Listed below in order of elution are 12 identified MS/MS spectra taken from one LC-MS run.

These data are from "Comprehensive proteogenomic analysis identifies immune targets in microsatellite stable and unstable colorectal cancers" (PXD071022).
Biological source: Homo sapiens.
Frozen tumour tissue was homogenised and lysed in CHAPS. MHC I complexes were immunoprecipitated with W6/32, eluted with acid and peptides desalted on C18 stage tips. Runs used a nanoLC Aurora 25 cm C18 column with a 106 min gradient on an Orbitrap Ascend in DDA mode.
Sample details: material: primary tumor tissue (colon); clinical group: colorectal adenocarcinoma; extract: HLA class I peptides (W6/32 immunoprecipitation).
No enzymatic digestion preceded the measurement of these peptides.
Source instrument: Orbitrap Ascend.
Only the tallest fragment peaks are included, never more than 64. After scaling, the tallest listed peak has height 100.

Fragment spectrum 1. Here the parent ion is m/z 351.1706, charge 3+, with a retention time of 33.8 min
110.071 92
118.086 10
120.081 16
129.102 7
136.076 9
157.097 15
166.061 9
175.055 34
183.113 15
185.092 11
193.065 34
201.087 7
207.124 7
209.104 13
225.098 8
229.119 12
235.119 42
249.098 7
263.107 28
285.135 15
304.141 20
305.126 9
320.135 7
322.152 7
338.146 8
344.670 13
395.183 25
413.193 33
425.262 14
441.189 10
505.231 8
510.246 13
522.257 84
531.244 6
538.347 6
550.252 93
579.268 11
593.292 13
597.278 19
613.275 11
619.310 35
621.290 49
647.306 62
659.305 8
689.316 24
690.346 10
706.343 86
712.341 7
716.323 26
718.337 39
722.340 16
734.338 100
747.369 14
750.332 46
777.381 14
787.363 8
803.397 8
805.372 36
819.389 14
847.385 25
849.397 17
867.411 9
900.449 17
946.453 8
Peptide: SPHFQHAEV (confidence 0.99)
Modifications: none; Protein's organism: Homo sapiens; Stretches of unproven order: S1-P2, F4-Q5
Matched peaks: y1+ 118.086 | y7+ 867.411 | b2+ 185.092 | b3+ 322.152 | b5+ 597.278 | b6+ 734.338 | b7+ 805.372 | y2-H2O+ 229.119 | y6-H2O+ 712.341 | y7-H2O+ 849.397 | y8-H2O+ 946.453 | b3-H2O+ 304.141 | b5-H2O+ 579.268 | b6-H2O+ 716.323 | b7-H2O+ 787.363 | a2+ 157.097 | a6+ 706.343 | a7+ 777.381 | int(HAE-H2O) 320.135 | int(HAE) 338.146 | int(HFQ) 413.193 | int(PHFQ) 510.246 | int(HFQH) 550.252 | int(PHFQH) 647.306 | int(PHFQHA) 718.337 | immonium H 110.071 | immonium F 120.081

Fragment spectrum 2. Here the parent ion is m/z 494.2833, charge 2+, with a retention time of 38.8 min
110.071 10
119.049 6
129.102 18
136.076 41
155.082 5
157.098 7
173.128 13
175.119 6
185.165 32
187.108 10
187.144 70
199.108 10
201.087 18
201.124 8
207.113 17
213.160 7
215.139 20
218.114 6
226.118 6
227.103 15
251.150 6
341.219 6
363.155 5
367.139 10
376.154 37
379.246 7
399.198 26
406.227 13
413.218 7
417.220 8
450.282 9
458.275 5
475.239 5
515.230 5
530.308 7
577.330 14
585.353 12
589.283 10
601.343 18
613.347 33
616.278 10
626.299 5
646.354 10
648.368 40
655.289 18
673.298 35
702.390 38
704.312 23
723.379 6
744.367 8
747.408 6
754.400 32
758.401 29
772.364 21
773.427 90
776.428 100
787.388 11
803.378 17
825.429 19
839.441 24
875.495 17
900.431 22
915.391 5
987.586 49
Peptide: TLATAINQR (confidence 0.99)
Modifications: none; Protein's organism: Homo sapiens; Stretches of unproven order: T1-L2, N7-Q8
Matched peaks: y1+ 175.119 | y3+ 417.220 | y4+ 530.308 | y5+ 601.343 | y6+ 702.390 | y7+ 773.427 | b2+ 215.139 | a2+ 187.144
Another precursor seems to contribute: YAKLHPEM, 2+, precursor 494.75. Ions: y3+ 376.154 | b5+ 613.347 | y5+ 626.299 | y7+ 825.429 | b7+ 839.441

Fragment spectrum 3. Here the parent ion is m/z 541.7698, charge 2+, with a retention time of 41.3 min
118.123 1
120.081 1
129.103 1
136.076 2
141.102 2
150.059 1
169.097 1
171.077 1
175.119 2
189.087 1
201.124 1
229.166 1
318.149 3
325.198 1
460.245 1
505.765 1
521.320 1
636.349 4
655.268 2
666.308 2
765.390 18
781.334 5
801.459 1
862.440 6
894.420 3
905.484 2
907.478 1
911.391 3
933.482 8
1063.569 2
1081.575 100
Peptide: APRPVDEPAM (confidence 0.99)
Modifications: none; Protein's organism: Homo sapiens; Stretches of unproven order: A1-P2, P4-V5
Matched peaks: y1+ 150.059 | y3+ 318.149 | b2+ 169.097 | b3+ 325.198 | b5+ 521.320 | b6+ 636.349 | b7+ 765.390 | b8+ 862.440 | b9+ 933.482 | a2+ 141.102 | a9+ 905.484

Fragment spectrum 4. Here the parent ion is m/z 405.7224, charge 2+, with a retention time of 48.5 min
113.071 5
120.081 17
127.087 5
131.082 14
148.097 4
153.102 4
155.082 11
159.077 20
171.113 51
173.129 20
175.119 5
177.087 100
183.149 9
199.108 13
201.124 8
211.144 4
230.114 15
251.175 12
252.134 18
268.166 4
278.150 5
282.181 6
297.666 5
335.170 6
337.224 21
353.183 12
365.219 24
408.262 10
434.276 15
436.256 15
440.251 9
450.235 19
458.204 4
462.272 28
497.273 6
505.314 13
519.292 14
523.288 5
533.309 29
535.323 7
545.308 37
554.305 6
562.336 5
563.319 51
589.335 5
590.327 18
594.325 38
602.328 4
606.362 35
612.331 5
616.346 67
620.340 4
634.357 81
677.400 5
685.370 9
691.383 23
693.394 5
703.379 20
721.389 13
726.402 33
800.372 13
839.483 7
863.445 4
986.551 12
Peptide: TPPGPLASA (confidence 0.99)
Modifications: none; Protein's organism: Homo sapiens; Stretches of unproven order: T1-P2, P3-G4
Matched peaks: y2+ 177.087 | y7+ 612.331 | b2+ 199.108 | b4+ 353.183 | b5+ 450.235 | b6+ 563.319 | b7+ 634.357 | b8+ 721.389 | y2-H2O+ 159.077 | y3-H2O+ 230.114 | y5-H2O+ 440.251 | y6-H2O+ 497.273 | y7-H2O+ 594.325 | y8-H2O+ 691.383 | b3-H2O+ 278.150 | b4-H2O+ 335.170 | b6-H2O+ 545.308 | b7-H2O+ 616.346 | b8-H2O+ 703.379 | a2+ 171.113 | a3+ 268.166 | a6+ 535.323 | a7+ 606.362 | a8+ 693.394 | int(PG-CO) 127.087 | int(PG) 155.082 | int(PL-CO) 183.149 | int(PL) 211.144 | int(PPG) 252.134 | int(PLA) 282.181 | int(PGPL) 365.219 | int(PGPLA) 436.256 | int(PPGPL) 462.272 | int(PGPLAS) 523.288 | int(PPGPLA) 533.309

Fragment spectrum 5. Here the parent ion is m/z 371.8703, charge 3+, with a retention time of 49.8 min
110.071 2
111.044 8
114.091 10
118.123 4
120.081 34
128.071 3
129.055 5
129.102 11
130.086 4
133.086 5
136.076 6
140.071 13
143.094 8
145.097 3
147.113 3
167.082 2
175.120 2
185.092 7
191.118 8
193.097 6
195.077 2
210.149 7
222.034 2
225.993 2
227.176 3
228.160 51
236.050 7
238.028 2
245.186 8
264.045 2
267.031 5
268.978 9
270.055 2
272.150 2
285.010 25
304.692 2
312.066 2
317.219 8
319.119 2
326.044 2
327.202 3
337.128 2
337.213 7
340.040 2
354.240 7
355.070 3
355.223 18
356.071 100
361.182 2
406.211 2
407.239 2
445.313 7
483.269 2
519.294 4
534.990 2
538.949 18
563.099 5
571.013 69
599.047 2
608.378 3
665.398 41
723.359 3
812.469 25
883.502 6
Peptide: ETAFGYKGLK (confidence 0.99)
Modifications: none; Protein's organism: Homo sapiens; Stretches of unproven order: E1-T2, G8-L9
Matched peaks: y1+ 147.113 | y3+ 317.219 | y4+ 445.313 | y5+ 608.378 | y5++ 304.692 | y6+ 665.398 | y7+ 812.469 | y8+ 883.502 | y1-H2O+ 129.102 | y1-NH3+ 130.086 | int(GYKG) 406.211 | immonium F 120.081 | immonium Y 136.076

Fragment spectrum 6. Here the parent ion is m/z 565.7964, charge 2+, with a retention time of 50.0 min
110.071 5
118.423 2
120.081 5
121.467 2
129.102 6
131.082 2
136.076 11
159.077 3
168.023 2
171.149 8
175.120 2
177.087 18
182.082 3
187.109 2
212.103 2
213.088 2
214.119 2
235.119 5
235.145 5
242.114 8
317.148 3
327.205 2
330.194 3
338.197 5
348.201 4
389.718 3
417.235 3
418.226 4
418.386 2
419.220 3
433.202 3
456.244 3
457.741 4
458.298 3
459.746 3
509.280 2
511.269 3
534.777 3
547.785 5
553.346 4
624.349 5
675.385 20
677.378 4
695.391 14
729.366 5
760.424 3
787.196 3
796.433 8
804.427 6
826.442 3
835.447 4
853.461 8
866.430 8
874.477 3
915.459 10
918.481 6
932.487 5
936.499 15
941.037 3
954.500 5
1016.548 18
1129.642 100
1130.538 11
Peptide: HPIYLATGTSA (confidence 0.99)
Modifications: none; Protein's organism: Homo sapiens; Stretches of unproven order: H1-P2, S10-A11
Matched peaks: y2+ 177.087 | b2+ 235.119 | b3+ 348.201 | b4+ 511.269 | b5+ 624.349 | b6+ 695.391 | b7+ 796.433 | b8+ 853.461 | b9+ 954.500 | y2-H2O+ 159.077 | y4-H2O+ 317.148 | b3-H2O+ 330.194 | b6-H2O+ 677.378 | b7-H2O++ 389.718 | b8-H2O+ 835.447 | b8-H2O++ 418.226 | b9-H2O+ 936.499 | immonium H 110.071 | immonium Y 136.076

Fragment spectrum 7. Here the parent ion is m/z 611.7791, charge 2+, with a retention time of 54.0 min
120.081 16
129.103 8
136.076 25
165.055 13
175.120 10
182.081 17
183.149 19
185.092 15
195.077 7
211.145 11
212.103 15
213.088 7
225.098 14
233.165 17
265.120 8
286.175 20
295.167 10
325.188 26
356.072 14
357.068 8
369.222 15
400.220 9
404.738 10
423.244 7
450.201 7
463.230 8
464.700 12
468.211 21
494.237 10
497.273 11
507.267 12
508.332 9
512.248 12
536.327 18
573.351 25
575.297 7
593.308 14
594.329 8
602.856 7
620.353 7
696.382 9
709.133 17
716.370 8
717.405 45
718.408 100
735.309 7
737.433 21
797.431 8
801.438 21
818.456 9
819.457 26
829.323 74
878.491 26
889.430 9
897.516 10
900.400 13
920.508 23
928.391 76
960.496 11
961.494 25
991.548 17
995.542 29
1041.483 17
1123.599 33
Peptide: FHSNDGGNVLY (confidence 0.90)
Modifications: none; Protein's organism: Homo sapiens; Stretches of unproven order: F1-N8
Matched peaks: y1+ 182.081 | y2+ 295.167 | b8+ 829.323 | b9+ 928.391 | b9++ 464.700 | b10+ 1041.483 | a9+ 900.400 | immonium F 120.081 | immonium Y 136.076

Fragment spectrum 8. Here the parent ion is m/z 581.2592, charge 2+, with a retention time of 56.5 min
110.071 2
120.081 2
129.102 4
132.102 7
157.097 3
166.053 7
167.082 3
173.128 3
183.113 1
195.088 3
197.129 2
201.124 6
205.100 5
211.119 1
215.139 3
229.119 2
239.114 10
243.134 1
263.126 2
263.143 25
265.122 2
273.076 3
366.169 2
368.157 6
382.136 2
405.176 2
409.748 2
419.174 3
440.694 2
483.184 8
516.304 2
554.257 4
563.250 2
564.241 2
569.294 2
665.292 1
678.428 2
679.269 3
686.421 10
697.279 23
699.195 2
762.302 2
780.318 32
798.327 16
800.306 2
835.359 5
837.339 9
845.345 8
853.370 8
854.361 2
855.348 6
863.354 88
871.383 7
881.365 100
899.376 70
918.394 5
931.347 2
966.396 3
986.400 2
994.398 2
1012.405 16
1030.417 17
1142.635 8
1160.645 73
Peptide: THEDVDTTML (confidence 0.99)
Modifications: none; Protein's organism: Homo sapiens; Stretches of unproven order: T1-H2, V5-D6
Matched peaks: y1+ 132.102 | y2+ 263.143 | b2+ 239.114 | b3+ 368.157 | b4+ 483.184 | b6+ 697.279 | b7+ 798.327 | b8+ 899.376 | b9+ 1030.417 | b5-H2O+ 564.241 | b6-H2O+ 679.269 | b7-H2O+ 780.318 | b8-H2O+ 881.365 | b9-H2O+ 1012.405 | a2+ 211.119 | a8+ 871.383 | int(HED) 382.136 | immonium H 110.071

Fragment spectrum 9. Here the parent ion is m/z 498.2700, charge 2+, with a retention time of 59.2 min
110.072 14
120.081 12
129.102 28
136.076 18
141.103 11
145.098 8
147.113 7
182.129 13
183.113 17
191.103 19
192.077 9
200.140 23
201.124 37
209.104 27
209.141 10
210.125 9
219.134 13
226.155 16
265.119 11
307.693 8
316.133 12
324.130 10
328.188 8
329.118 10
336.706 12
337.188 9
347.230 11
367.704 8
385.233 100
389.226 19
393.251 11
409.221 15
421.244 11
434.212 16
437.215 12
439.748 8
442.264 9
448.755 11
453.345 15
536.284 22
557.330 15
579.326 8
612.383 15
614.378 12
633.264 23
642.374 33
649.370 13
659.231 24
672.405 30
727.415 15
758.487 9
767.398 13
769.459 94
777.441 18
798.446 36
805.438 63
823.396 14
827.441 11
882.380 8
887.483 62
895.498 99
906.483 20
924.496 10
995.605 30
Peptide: APGRFIYTA (confidence 0.90)
Modifications: none; Protein's organism: Homo sapiens; Stretches of unproven order: G3-I6
Matched peaks: y2+ 191.103 | y7+ 827.441 | y8+ 924.496 | b6+ 642.374 | b7+ 805.438 | b8+ 906.483 | a2+ 141.103 | a6+ 614.378 | a7+ 777.441 | immonium F 120.081 | immonium Y 136.076

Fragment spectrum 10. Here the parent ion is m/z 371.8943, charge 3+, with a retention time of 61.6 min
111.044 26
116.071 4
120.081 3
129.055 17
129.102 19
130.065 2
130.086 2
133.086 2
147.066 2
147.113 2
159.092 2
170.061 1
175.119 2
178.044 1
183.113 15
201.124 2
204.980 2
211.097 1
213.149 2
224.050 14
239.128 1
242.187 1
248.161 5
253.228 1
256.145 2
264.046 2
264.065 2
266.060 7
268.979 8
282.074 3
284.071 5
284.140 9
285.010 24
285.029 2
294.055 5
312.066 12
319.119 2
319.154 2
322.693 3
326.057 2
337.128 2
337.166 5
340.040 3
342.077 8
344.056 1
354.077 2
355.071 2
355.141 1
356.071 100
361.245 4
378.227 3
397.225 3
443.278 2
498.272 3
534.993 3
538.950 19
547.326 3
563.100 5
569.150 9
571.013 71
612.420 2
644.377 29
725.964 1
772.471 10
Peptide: EVIKPWITK (confidence 0.90)
Modifications: none; Protein's organism: Homo sapiens; Stretches of unproven order: E1-V2
Matched peaks: y1+ 147.113 | y2+ 248.161 | y3+ 361.245 | y4+ 547.326 | y5+ 644.377 | y5++ 322.693 | y6+ 772.471 | y7++ 443.278 | y1-H2O+ 129.102 | y1-NH3+ 130.086 | y2-NH3++ 116.071 | y6-NH3++ 378.227 | a2+ 201.124 | immonium W 159.092

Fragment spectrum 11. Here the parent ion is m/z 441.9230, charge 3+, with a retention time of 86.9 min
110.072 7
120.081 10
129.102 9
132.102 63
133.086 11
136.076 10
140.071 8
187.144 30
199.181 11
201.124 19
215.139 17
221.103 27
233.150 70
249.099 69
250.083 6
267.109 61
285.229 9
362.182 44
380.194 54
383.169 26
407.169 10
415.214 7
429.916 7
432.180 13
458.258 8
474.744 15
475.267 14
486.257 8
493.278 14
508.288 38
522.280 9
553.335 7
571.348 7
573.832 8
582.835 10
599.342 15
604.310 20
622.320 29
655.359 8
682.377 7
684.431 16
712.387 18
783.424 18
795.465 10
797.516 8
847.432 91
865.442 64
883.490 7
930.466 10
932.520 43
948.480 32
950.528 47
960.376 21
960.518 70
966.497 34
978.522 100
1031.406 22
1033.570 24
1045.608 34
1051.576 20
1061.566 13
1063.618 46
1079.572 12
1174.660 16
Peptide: EHLLEKDIITL (confidence 0.99)
Modifications: none; Protein's organism: Homo sapiens; Stretches of unproven order: E1-H2, K6-D7
Matched peaks: y1+ 132.102 | y2+ 233.150 | b2+ 267.109 | b3+ 380.194 | b4+ 493.278 | b5+ 622.320 | b7+ 865.442 | b8+ 978.522 | y2-H2O+ 215.139 | y6-H2O+ 684.431 | b2-H2O+ 249.099 | b3-H2O+ 362.182 | b4-H2O+ 475.267 | b5-H2O+ 604.310 | b7-H2O+ 847.432 | b8-H2O+ 960.518 | a8+ 950.528 | int(LEKD) 486.257 | immonium H 110.072

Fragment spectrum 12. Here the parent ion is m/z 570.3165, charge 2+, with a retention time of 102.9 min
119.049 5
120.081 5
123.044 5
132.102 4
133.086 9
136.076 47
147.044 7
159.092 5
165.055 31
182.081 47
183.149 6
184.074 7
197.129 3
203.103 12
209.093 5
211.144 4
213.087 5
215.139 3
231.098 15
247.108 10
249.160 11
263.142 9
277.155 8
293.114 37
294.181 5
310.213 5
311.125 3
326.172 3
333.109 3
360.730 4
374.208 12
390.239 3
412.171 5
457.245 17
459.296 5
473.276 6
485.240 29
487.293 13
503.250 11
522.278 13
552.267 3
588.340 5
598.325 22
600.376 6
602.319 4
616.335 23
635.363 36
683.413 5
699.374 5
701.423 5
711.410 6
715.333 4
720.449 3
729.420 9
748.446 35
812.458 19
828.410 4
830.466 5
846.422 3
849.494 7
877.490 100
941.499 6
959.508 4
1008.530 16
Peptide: RHLDLIEML (confidence 0.99)
Modifications: none; Protein's organism: Homo sapiens; Stretches of unproven order: R1-D4
Matched peaks: y1+ 132.102 | y2+ 263.142 | b4+ 522.278 | b5+ 635.363 | b6+ 748.446 | b7+ 877.490 | b8+ 1008.530 | a6+ 720.449 | a7+ 849.494
Another precursor seems to contribute: EPIYIITEY, 2+, precursor 570.80. Ions: y1+ 182.081 | y2+ 311.125 | y3+ 412.171 | b4+ 503.250 | b5+ 616.335 | b6+ 729.420 | b7+ 830.466 | b8+ 959.508